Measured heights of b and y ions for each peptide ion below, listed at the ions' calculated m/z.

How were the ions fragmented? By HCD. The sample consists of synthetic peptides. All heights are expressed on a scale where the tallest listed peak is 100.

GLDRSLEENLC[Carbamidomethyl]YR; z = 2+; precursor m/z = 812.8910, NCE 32
171.113:6.0 = b2
175.119:78.0 = y1
286.140:4.0 = b3
338.182:6.0 = y2
442.241:16.0 = b4
498.213:10.0 = y3
611.297:11.0 = y4
670.325:100.0 = y10^2
725.340:23.0 = y5
727.838:7.0 = y11^2
771.400:29.0 = b7
784.380:5.0 = y12^2
854.383:26.0 = y6
900.442:17.0 = b8
983.425:21.0 = y7
1014.485:19.0 = b9
1096.509:16.0 = y8
1127.569:20.0 = b10
1183.541:30.0 = y9
1287.600:6.0 = b11
1450.663:7.0 = b12

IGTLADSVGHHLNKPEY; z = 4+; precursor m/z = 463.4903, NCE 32
171.113:18.0 = b2
182.081:25.0 = y1
272.160:30.0 = b3
311.124:6.0 = y2
346.510:1.0 = y8^3
365.517:3.0 = y9^3
382.203:2.0 = y6^2
385.245:12.0 = b4
398.540:3.0 = y10^3
408.177:100.0 = y3
427.551:3.0 = y11^3
450.732:23.0 = y7^2
456.282:5.0 = b5
465.893:3.0 = y12^3
519.262:19.0 = y8^2
527.267:6.0 = y14^3
536.271:17.0 = y4
547.773:72.0 = y9^2
571.309:8.0 = b6
597.307:31.0 = y10^2
640.823:44.0 = y11^2
650.314:15.0 = y5
658.341:5.0 = b7
698.336:54.0 = y12^2
733.855:82.0 = y13^2
763.398:17.0 = y6
790.397:20.0 = y14^2
900.457:25.0 = y7
1037.516:2.0 = y8
1094.538:5.0 = y9

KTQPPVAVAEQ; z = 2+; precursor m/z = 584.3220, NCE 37
147.076:100.0 = y1
230.150:2.0 = b2
276.119:6.0 = y2
276.661:3.0 = b5^2
347.156:4.0 = y3
358.208:10.0 = b3
361.713:5.0 = b7^2
446.225:1.0 = y4
455.261:4.0 = b4
651.382:14.0 = b6
713.383:2.0 = y7
722.420:53.0 = b7
810.436:8.0 = y8
821.488:24.0 = b8
892.525:12.0 = b9
1021.568:4.0 = b10